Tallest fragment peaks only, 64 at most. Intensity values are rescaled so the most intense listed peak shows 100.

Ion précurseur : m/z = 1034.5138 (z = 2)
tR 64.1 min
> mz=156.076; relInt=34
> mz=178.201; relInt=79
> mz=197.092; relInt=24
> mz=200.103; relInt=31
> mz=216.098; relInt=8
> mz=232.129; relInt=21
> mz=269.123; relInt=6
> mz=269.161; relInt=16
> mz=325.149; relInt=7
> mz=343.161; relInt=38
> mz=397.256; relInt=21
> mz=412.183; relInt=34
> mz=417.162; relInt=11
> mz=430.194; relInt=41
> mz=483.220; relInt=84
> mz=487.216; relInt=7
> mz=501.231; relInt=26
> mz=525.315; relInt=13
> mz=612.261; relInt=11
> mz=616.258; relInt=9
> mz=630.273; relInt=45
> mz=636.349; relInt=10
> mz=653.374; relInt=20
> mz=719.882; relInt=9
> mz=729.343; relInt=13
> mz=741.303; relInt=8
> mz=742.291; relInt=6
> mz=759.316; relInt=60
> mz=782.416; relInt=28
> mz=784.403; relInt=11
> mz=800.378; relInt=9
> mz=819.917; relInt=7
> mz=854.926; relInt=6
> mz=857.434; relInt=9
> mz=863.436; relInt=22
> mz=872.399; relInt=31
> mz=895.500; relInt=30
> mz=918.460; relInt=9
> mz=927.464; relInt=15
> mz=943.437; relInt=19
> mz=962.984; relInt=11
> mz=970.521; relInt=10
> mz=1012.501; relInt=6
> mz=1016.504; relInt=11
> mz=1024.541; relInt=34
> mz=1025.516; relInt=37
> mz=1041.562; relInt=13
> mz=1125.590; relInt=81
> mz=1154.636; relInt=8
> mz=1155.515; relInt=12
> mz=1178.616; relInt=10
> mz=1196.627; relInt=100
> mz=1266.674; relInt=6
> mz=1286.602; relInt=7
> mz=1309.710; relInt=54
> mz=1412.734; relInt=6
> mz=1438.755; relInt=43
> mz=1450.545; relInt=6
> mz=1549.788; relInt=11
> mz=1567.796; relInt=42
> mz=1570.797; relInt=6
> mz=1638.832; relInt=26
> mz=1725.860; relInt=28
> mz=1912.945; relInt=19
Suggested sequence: (+42.01)-TAQSAEELATELEQQKLH
Confidence in the match: very strong, 99%
Not ruled out: none close
Modifications: acetylation on the N-terminus
Chemical formula: C87H142N24O34
Mass error: +0.5 ppm
Protein match: NAC-A/B domain-containing protein (LOC112276184, A0A2K1IJI9)
Species: Physcomitrium patens
Precursor neutral mass: 2067.013 Da
Ion assignments: 156.076 y1, 197.092 b2-H2O, 200.103 AQ internal, 216.098 QS internal, 269.161 y2, 325.149 b3-H2O, 343.161 b3, 397.256 y3, 412.183 b4-H2O, 417.162 SAEE internal, 430.194 b4, 483.220 b5-H2O, 501.231 b5, 525.315 y4, 612.261 b6-H2O, 630.273 b6, 636.349 y5-NH3, 653.374 y5, 719.882 y12(2+), 741.303 b7-H2O, 742.291 b7-NH3, 759.316 b7, 782.416 y6, 784.403 y13(2+), 819.917 y14(2+), 854.926 y15-NH3(2+), 863.436 y15(2+), 872.399 b8, 895.500 y7, 918.460 y16-H2O(2+), 927.464 y16(2+), 943.437 b9, 962.984 y17(2+), 1024.541 y8, 1025.516 precursor-H2O(2+), 1125.590 y9, 1155.515 b11-H2O, 1178.616 y10-H2O, 1196.627 y10, 1286.602 b12, 1309.710 y11, 1438.755 y12, 1549.788 y13-H2O, 1567.796 y13, 1638.832 y14, 1725.860 y15, 1912.945 b17

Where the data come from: Material from Physcomitrium patens was analysed. Sample conditions: material: gametophore; extract: endogenous peptides. Protease: none. The measurements used Q Exactive HF as the mass spectrometer and HCD for fragmentation.